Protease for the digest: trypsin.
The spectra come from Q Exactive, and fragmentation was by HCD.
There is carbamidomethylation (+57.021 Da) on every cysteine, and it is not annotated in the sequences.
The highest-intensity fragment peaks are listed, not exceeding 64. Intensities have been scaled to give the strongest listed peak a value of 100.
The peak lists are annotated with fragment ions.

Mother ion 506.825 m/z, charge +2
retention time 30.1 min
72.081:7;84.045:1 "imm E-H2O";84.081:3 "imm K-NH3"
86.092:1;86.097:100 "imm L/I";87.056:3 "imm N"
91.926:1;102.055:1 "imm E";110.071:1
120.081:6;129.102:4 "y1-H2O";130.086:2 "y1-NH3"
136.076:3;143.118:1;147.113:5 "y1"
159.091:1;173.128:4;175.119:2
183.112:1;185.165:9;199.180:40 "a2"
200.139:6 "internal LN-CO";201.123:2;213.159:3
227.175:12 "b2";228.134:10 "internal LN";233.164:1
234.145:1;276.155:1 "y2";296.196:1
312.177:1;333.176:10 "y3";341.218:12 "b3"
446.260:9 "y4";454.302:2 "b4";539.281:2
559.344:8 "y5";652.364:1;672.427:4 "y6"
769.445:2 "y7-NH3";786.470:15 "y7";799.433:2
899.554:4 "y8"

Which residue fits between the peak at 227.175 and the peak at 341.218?
The peaks are 114.043 apart, matching asparagine (N) with residue mass 114.043.

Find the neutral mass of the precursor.
Neutral mass: 1011.635 Da; formula: (m/z − 1.00728) × 2.

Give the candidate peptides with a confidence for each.
LLNILLGEK, almost certain, 99%

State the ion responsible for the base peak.
m/z 86.097 is labelled imm L/I, which refers to the immonium ion of leucine or isoleucine.

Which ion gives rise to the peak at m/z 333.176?
m/z 333.176 corresponds to y3, i.e. the last 3 residues (GEK), charge 1+.